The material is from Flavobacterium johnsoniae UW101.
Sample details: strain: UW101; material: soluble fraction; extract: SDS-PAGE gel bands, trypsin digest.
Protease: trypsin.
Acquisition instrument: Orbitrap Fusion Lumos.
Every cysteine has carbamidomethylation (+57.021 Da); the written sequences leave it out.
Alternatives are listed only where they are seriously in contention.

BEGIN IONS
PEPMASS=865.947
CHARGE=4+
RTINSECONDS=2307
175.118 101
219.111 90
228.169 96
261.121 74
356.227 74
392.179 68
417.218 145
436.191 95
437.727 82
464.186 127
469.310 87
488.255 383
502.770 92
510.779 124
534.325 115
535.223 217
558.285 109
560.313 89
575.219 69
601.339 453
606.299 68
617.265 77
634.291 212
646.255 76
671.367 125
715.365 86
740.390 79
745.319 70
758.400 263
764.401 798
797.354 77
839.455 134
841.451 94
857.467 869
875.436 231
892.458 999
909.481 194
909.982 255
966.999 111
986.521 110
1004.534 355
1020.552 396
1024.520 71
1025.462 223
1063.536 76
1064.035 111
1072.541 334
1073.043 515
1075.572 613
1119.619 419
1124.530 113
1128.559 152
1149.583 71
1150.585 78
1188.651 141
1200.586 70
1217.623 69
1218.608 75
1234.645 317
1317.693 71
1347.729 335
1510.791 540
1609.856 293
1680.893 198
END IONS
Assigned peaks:
ion	m/z
y1 +R	175.118
y3 +NQ	417.218
y4 +A	488.255
y5 +L	601.339
y6 +Y	764.401
y7 +Q	892.458
y8 +K	1020.552
y8^2	510.779
y9 +V	1119.619
y9^2	560.313
y10 +D	1234.645
y11 +L	1347.729
y12 +Y	1510.791
y13 +V	1609.856
y14 +A	1680.893
y15^2 +H	909.481
y16^2 +N(deam)	966.999
y18^2 +PN	1072.541
y18^3	715.365
b2 +KV	228.169
b3 +Q	356.227
b4 +L	469.310
b6 +SD	671.367
b7 +S	758.400
b8 +V	857.467
b9 +F	1004.534
b9^2	502.770
b10 +A	1075.572
b11 +I	1188.651
b12 +E	1317.693
y7-NH3	875.436
y10-NH3	1217.623
y18-H2O^2	1063.536
y18-NH3^2	1064.035
b7-H2O	740.390
b8-H2O	839.455
b9-H2O	986.521
internal FA	219.111
internal YLD	392.179
internal PNN(deam)H	464.186
internal PNN(deam)HA	535.223
internal PNN(deam)HAV	634.291
y15^2 13C	909.982
y18^2 13C	1073.043
Call: KVQLSDSVFAIEPNN(deam)HAVYLDVKQYLANQR
Match confidence: likely, 75%
Competing matches: KVQLSDSVFAIEPN(deam)NHAVYLDVKQYLANQR [unlikely, 25%]
The site of the modification is ambiguous.
From protein: Large ribosomal subunit protein uL4 (rplD, A5FMY0)
Location: 16-45
Protein's organism: Flavobacterium johnsoniae
Precursor neutral mass: 3459.759 Da